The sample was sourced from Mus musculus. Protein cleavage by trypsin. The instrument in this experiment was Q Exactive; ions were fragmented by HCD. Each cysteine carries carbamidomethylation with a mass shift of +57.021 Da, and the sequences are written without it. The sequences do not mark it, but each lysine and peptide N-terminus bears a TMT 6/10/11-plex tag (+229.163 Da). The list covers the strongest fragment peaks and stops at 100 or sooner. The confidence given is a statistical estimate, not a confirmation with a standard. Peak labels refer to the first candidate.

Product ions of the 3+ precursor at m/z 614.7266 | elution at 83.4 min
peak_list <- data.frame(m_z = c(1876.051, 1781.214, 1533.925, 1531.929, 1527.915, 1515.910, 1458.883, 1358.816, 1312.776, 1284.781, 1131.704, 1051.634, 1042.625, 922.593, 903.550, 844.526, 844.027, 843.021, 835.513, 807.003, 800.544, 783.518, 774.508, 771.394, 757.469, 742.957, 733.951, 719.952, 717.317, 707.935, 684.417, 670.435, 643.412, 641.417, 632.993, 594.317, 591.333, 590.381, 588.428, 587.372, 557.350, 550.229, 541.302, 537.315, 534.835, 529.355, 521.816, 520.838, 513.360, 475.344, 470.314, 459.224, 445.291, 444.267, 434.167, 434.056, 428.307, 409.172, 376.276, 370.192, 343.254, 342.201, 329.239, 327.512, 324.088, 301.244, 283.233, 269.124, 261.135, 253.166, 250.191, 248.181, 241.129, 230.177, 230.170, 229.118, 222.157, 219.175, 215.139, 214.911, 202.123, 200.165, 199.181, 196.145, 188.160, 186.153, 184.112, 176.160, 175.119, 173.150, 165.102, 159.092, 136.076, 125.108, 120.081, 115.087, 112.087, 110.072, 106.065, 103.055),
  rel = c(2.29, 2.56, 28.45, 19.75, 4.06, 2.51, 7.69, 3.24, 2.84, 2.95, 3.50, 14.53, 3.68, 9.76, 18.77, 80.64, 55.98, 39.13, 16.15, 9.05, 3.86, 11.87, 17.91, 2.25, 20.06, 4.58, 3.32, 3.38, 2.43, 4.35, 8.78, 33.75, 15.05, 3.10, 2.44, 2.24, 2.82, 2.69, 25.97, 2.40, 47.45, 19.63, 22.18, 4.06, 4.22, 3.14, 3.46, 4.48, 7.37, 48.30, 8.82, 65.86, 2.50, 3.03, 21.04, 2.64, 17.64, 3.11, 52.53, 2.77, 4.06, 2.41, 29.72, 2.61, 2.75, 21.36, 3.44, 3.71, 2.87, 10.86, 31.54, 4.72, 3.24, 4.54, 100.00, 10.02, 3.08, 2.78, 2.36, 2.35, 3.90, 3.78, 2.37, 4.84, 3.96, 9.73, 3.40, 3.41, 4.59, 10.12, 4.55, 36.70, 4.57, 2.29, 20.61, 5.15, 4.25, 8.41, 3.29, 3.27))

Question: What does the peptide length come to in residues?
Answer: Its length is 11 residues.

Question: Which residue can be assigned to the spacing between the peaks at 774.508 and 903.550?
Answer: Measured gap 129.042 versus residue mass 129.043: a match to glutamate (E).

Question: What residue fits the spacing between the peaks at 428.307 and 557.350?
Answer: The match is glutamate (E): gap 129.043, residue mass 129.043.

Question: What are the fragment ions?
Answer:
376.28	y1
475.34	y2
588.43	y3
774.51	y4
903.55	y5
643.41	y8^2+
707.94	y9^2+
757.47	y10^2+
329.24	b1
428.31	b2
557.35	b3
670.44	b4
783.52	b5
470.31	b6^2+
534.84	b7^2+
684.42	b9^2+
733.95	b10^2+
1042.63	y6-NH3
521.82	y6-NH3^2+
922.59	b6-NH3
1051.63	b7-NH3
301.24	a1
529.36	a3
342.20	internal VEI
112.09	immonium R-NH3
159.09	immonium W
230.17	whole tag

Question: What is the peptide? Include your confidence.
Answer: VVEIIREWLVK
Assignment confidence: firm, 99%

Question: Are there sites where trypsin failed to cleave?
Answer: The number of missed sites is 1: after R6.

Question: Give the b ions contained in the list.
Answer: b1, b2, b3, b4, b5, b6, b7, b9 and b10.